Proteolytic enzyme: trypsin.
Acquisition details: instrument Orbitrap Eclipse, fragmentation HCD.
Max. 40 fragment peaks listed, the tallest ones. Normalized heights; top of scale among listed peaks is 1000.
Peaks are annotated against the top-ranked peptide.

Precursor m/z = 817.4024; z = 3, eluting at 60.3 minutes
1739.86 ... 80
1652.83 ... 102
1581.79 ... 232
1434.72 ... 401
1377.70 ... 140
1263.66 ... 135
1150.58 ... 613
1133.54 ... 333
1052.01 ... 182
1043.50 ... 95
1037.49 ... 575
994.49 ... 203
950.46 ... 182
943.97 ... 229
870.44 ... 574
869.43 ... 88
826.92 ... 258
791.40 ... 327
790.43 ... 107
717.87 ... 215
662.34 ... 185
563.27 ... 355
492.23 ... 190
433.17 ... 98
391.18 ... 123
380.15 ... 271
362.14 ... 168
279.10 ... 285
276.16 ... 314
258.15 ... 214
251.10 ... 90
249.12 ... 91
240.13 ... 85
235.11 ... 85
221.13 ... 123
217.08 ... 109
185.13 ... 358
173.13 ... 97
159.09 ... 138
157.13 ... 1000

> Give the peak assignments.
  276.16 y2 +EK
  391.18 y3 +D
  492.23 y4 +T
  563.27 y5 +A
  662.34 y6 +V
  790.43 y7 +K
  950.46 y8 +C[Carbamidomethyl]
  1037.49 y9 +S
  1150.58 y10 +L
  1263.66 y11 +I
  1377.70 y12 +N
  1434.72 y13 +G
  717.87 y13^2
  1581.79 y14 +F
  791.40 y14^2
  1652.83 y15 +A
  826.92 y15^2
  1739.86 y16 +S
  870.44 y16^2
  943.97 y17^2 +F
  994.49 y18^2 +T
  1052.01 y19^2 +D
  1133.54 y20^2 +Y
  185.13 b2 +AI
  258.15 y2-H2O
  1043.50 y19-NH3^2
  157.13 a2
  217.08 int. DT
  221.13 int. TF-CO
  235.11 int. FS
  249.12 int. TF
  251.10 int. YD-CO
  279.10 int. YD
  362.14 int. YDT-H2O
  380.15 int. YDT

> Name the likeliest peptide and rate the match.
{"AIYDTFSAFGNILSC[Carbamidomethyl]KVATDEK": "high, 99%"}

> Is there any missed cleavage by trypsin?
The count is 1, after K16.